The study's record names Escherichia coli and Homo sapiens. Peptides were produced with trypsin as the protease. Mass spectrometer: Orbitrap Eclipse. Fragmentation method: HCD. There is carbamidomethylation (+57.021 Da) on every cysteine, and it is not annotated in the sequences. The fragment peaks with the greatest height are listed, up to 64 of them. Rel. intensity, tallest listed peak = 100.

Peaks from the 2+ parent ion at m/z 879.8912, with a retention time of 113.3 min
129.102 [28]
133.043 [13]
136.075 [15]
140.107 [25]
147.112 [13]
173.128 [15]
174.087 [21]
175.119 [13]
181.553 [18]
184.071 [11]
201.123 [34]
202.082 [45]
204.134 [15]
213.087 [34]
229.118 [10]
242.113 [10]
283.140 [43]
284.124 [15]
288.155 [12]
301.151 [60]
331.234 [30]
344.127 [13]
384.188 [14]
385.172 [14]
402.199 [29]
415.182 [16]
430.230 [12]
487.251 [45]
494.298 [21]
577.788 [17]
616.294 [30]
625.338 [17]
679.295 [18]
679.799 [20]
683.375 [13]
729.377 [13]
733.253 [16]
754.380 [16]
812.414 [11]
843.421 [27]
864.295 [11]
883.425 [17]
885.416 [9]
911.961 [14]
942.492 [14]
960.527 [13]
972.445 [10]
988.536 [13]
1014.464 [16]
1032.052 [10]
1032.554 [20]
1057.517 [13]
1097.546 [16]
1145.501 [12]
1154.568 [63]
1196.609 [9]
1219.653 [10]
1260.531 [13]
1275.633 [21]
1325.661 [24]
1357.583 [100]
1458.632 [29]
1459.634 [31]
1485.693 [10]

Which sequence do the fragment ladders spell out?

The precursor ion at m/z 879.8912 carries charge 2+, so its neutral mass is 1757.768 Da.

From the C-terminus, the y series, with water plus one proton (19.018) as its origin:
y1 147.112: +128.094 = K
y(n) 331.234: +184.122 = tentatively A + L/I, order unknown
y(n) 494.298: +163.064 = Y
y(n) 625.338: +131.040 = M
y(n) 754.380: +129.042 = E
y(n) 883.425: +129.045 = E
y(n) 1014.464: +131.039 = M
y(n) 1145.501: +131.037 = M
y(n) 1260.531: +115.030 = D
y(n) 1357.583: +97.052 = P
y(n) 1458.632: +101.049 = T
Subtract the last y ion from the whole peptide (MH+): 300.14 = an unassigned stretch

The b-ion series, read from the N-terminus, with a start of 1.007 (one proton):
b2 202.082: +201.075 = tentatively N + S, order unknown
b3 301.151: +99.069 = V
b4 402.199: +101.048 = T

Reading, N- to C-terminus: (201.075 Da)VTPDMMEEMY(184.122 Da)K (unresolved stretches are given as masses).

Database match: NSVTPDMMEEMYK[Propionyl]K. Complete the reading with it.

NS weighs 201.075, for the gap of 201.075.
K[Propionyl] weighs 184.121, for the gap of 184.122.
Peptide mass: 1757.767 Da (calculated).

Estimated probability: 0.90
Fragment annotation: 129.10 [y1-18] | 136.08 [Y immonium] | 147.11 [y1] | 173.13 [internal VT-28] | 174.09 [a2] | 184.07 [b2-18] | 201.12 [internal VT] | 202.08 [b2] | 213.09 [internal PD] | 283.14 [b3-18] | 284.12 [b3-17] | 288.16 [internal SVT] | 301.15 [b3] | 331.23 [y2] | 344.13 [internal PDM] | 384.19 [b4-18] | 385.17 [b4-17] | 402.20 [b4] | 494.30 [y3] | 625.34 [y4] | 679.30 [y10^2] | 679.80 [y10^2 iso1] | 733.25 [internal PDMMEE] | 754.38 [y5] | 883.43 [y6] | 1014.46 [y7] | 1145.50 [y8] | 1260.53 [y9] | 1357.58 [y10] | 1458.63 [y11] | 1459.63 [y11 iso1]